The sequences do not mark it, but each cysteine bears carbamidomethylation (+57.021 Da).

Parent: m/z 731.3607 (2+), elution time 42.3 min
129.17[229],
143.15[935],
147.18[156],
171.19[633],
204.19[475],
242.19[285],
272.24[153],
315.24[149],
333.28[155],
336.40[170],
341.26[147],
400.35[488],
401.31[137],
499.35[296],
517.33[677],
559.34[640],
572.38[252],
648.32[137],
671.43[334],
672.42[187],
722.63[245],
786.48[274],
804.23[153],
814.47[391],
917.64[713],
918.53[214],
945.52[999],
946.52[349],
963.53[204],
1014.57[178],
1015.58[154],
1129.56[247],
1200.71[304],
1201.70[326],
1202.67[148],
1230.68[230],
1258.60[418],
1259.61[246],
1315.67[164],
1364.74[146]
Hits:
1. (fo)-ISNRPAFMPSEGK | low
2. (fo)-LSNRPAFMPSEGK | low
Leucine and isoleucine cannot be told apart here.
Marked peaks under the best match:
129.17[229] (y1-H2O),
143.15[935] (?),
147.18[156] (y1),
171.19[633] (?),
204.19[475] (y2),
242.19[285] (?),
272.24[153] (?),
315.24[149] (a3 or y3-H2O),
333.28[155] (y3),
336.40[170] (?),
341.26[147] (?),
400.35[488] (?),
401.31[137] (?),
499.35[296] (b4),
517.33[677] (y5),
559.34[640] (?),
572.38[252] (?),
648.32[137] (y6),
671.43[334] (?),
672.42[187] (?),
722.63[245] (precursor-H2O 2+),
786.48[274] (a7),
804.23[153] (?),
814.47[391] (b7),
917.64[713] (?),
918.53[214] (?),
945.52[999] (b8),
946.52[349] (b8 isotope),
963.53[204] (y9),
1014.57[178] (a9),
1015.58[154] (?),
1129.56[247] (b10),
1200.71[304] (?),
1201.70[326] (?),
1202.67[148] (?),
1230.68[230] (a11),
1258.60[418] (b11),
1259.61[246] (b11 isotope),
1315.67[164] (b12),
1364.74[146] (?)

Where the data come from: In terms of species, the sample is from Homo sapiens. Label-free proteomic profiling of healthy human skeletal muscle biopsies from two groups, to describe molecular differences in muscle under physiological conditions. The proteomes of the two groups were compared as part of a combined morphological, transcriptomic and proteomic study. The sample: material: skeletal muscle biopsy; clinical group: healthy (no neuromuscular disorder); extract: whole tissue protein lysate, tryptic digest. The proteins underwent trypsin digestion. Peptides were fragmented with HCD and the spectra were recorded on Orbitrap Fusion Lumos. Expect fragment mass errors of up to 0.5 m/z.